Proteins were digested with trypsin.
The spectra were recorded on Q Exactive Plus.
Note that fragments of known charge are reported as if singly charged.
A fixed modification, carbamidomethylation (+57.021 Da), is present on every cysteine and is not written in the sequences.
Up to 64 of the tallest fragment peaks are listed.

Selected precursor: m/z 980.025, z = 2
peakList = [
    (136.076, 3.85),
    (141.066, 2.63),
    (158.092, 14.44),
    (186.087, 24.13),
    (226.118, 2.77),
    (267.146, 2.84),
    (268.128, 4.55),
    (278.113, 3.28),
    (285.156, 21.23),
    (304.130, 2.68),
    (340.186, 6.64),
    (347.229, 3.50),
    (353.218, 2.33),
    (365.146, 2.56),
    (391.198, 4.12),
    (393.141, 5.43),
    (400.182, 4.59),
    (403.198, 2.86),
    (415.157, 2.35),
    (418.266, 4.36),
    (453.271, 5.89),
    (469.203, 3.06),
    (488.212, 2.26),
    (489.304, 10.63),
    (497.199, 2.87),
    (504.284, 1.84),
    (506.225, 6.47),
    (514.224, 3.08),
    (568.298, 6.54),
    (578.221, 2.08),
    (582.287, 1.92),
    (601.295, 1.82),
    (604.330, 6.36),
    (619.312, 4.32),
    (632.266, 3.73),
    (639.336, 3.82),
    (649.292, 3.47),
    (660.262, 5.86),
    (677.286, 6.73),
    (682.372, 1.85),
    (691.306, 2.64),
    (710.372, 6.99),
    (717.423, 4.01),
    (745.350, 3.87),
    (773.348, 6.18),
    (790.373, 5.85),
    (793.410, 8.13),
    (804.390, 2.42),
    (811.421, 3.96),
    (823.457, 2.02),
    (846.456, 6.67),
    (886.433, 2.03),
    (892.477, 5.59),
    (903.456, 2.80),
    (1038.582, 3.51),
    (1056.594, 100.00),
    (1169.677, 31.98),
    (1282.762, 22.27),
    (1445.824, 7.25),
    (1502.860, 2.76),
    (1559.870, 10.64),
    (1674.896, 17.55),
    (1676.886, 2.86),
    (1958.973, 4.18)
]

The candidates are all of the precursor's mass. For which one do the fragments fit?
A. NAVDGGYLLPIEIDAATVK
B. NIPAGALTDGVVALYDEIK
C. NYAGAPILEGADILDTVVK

Select A (NAVDGGYLLPIEIDAATVK).

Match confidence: firm, 99%
Identified fragments:
y10: 1056.594
y11: 1169.677
b2: 186.087
y12: 1282.762
b3: 285.156
y16: 1674.896
a2: 158.092
y15: 1559.870
y5: 489.304
y13: 1445.824
b7: 677.286
y8: 846.456
int. PIE: 340.186
int. PIEID: 568.298
y6: 604.330
b8-NH3: 773.348
int. LPIE: 453.271
b7-NH3: 660.262
b8: 790.373
int. DGGY: 393.141
b4: 400.182
b3-NH3: 268.128
y4: 418.266
int. GGYL: 391.198
immonium Y: 136.076
int. PIEIDA: 639.336
y10-H2O: 1038.582
y3: 347.229
a7: 649.292
int. GGY: 278.113
b6: 514.224
b6-NH3: 497.199
b3-H2O: 267.146
b9: 903.456
b9-NH3: 886.433